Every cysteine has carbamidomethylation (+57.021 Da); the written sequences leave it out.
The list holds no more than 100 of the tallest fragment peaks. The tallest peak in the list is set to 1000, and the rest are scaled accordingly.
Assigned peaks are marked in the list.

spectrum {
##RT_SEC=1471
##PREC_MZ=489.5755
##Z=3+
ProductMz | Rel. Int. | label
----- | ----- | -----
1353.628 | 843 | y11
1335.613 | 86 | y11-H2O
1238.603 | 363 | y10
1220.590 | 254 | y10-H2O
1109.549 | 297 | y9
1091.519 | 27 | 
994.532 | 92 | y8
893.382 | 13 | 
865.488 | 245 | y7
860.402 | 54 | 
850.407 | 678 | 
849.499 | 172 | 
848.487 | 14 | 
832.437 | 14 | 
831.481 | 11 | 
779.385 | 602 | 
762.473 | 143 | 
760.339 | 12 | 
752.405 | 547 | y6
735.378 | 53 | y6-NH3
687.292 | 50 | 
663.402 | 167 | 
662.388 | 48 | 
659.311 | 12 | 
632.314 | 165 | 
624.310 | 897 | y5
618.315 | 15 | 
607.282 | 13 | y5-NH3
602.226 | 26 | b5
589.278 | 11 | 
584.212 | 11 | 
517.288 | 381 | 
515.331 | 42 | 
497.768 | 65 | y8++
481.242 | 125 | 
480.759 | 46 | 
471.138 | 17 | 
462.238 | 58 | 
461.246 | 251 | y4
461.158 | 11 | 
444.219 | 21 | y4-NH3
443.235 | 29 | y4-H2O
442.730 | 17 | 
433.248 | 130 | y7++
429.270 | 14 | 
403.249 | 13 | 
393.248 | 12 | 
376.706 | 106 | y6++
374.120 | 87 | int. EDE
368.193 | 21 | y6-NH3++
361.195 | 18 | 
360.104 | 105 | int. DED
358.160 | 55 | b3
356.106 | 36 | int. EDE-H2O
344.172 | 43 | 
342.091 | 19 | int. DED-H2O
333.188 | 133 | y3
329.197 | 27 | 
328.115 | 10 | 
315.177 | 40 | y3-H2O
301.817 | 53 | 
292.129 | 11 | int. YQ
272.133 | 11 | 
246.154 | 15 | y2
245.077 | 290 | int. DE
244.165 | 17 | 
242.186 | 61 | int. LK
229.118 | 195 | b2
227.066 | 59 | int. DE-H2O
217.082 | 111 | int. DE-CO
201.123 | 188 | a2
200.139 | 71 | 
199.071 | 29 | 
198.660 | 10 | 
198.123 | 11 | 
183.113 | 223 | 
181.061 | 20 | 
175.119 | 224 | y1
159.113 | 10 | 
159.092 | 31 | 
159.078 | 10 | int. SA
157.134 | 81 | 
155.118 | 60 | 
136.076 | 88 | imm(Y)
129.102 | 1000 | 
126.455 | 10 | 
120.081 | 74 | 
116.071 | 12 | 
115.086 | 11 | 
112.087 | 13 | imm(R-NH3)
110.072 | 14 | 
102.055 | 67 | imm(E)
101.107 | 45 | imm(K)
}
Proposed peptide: LDEDELKYQSAR (near certain, 99%)
Modifications: none
Chemical formula: C62H99N17O24
Precursor error: -0.1 ppm
Bonds covered: 11 of 11
Residues the ladder does not order: none
Likely also present: KAFDGVWR [z=2] - b2 (200.139) | y2 (361.195) | b4 (462.238) | y4 (517.288) | y5 (632.314) | y6 (779.385)

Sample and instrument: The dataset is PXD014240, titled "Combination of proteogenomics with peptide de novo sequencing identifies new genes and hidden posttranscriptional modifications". Derived from Sordaria macrospora. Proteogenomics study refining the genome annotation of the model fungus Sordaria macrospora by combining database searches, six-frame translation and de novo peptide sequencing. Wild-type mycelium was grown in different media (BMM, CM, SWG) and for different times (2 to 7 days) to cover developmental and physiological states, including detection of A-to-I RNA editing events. Conditions of this sample: strain: R19027 (wild type); genotype: wild type; genome: PRJNA391581; material: mycelium; time: 7 days; medium: BMM liquid medium; method: trypsin digestion, pH 8. The protease here was trypsin.